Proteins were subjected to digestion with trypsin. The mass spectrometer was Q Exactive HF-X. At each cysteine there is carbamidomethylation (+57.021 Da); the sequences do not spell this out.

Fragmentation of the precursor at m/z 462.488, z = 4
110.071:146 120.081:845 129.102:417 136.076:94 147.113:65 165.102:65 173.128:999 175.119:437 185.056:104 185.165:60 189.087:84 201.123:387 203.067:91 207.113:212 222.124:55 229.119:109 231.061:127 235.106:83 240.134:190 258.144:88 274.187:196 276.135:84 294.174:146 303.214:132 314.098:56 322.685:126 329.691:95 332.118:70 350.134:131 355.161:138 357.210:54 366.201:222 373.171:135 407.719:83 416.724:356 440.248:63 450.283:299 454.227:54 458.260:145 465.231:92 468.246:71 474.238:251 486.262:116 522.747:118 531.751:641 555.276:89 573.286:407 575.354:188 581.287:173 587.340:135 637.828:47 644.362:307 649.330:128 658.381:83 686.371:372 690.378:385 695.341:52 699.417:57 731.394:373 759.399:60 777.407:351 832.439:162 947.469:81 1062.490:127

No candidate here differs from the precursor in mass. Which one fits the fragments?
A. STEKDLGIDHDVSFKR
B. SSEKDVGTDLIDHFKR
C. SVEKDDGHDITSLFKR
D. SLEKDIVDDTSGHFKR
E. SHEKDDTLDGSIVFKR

The answer is D, SLEKDIVDDTSGHFKR. Count the b and y ions that match: 4 for A, 6 for B, 3 for C, 22 for D and 3 for E.

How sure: secure
Fragment matches: 110.07 (H immonium), 120.08 (F immonium), 173.13 (a2), 175.12 (y1), 189.09 (int TS), 201.12 (b2), 203.07 (int DD-CO), 229.12 (int DI), 231.06 (int DD), 240.13 (int EK-H2O), 258.14 (int EK), 294.17 (y4^2), 303.21 (y2), 322.69 (y5^2), 355.16 (int EKD-H2O), 366.20 (y6^2), 373.17 (int EKD), 407.72 (y7-H2O^2), 416.72 (y7^2), 440.25 (b4-H2O), 450.28 (y3), 458.26 (b4), 465.23 (y8-H2O^2), 474.24 (y8^2), 522.75 (y9-H2O^2), 531.75 (y9^2), 555.28 (b5-H2O), 573.29 (b5), 581.29 (y10^2), 587.34 (y4), 637.83 (y11^2), 644.36 (y5), 658.38 (a6), 686.37 (b6), 695.34 (y12^2), 731.39 (y6), 832.44 (y7), 947.47 (y8), 1062.49 (y9)
Probable co-eluting peptide: FSDISLSR/2 at m/z 462.74, with 235.11 (b2), 350.13 (b3), 575.35 (y5), 690.38 (y6), 777.41 (y7)